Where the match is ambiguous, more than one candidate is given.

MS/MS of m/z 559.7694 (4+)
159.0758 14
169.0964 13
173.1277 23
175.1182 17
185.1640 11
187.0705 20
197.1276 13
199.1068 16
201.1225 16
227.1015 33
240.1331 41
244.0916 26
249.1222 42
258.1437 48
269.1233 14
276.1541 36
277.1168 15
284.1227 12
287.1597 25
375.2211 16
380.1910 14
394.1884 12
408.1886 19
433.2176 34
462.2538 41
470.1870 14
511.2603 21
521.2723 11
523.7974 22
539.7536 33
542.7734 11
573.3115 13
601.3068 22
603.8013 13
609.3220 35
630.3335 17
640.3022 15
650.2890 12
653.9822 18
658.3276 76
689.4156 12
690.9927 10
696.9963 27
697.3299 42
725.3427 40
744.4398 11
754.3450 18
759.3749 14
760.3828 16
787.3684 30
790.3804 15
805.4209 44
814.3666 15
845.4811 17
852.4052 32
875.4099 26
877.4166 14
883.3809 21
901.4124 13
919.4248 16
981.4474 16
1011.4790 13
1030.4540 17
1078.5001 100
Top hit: FERPAGEGGEKPEGGEFSVEK (99%)
Mods: none | Elemental formula: C97H146N26O35 | Share of listed intensity explained: 65% | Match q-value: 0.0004 | Taxon: Sparus aurata | Stretches of unproven order: P4-A5, G14-E16, E20-K21
Matched peaks: y2 at 276.1541; y3 at 375.2211; y4 at 462.2538; y5 at 609.3220; y8 at 852.4052; y9 at 981.4474; y10 at 1078.5001; y10^2+ at 539.7536; y11^2+ at 603.8013; y14^2+ at 725.3427; y19^3+ at 653.9822; y20^3+ at 696.9963; b2 at 277.1168; b3 at 433.2176; b5 at 601.3068; b6 at 658.3276; b7 at 787.3684; b7^2+ at 394.1884; b9 at 901.4124; b10 at 1030.4540; b16^2+ at 814.3666; y2-18 at 258.1437; a2 at 249.1222; a5 at 573.3115; a6 at 630.3335; a7 at 759.3749; internal GE-28 at 159.0758; internal PA at 169.0964; internal GE at 187.0705; internal PE-28 at 199.1068; internal PE at 227.1015; internal GEG at 244.0916; internal PEG at 284.1227; internal PEGGE at 470.1870; y20^3+ M+1 at 697.3299

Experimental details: The sample was sourced from Sparus aurata. Recorded for this sample: material: skin mucus; treatment: hypoxia. The peptides come from proteins digested with trypsin. What were the spectra measured on? Q Exactive.